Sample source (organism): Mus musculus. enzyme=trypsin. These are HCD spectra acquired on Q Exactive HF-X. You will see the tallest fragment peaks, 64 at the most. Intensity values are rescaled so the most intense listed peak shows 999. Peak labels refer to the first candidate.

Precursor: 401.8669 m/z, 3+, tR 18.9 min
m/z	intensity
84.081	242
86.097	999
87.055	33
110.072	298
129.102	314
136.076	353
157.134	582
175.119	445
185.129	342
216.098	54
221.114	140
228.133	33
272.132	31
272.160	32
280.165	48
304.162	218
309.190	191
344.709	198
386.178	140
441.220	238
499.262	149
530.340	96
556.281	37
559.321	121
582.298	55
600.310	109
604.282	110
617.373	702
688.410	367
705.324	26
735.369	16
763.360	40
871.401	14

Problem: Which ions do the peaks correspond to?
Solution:
y1	175.12
y2	304.16
y3	441.22
y3++	221.11
y4	604.28
y5	705.32
b3	386.18
b4	499.26
b5	600.31
b5-H2O	582.30
a1	87.06
immonium L/I	86.10
immonium H	110.07
immonium Y	136.08

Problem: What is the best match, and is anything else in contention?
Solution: NRDLTYHER
Confidence: confident, 99%

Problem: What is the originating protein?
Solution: Zinc finger MYM-type protein 4 (Zmym4, A2A791), residues 171 to 179.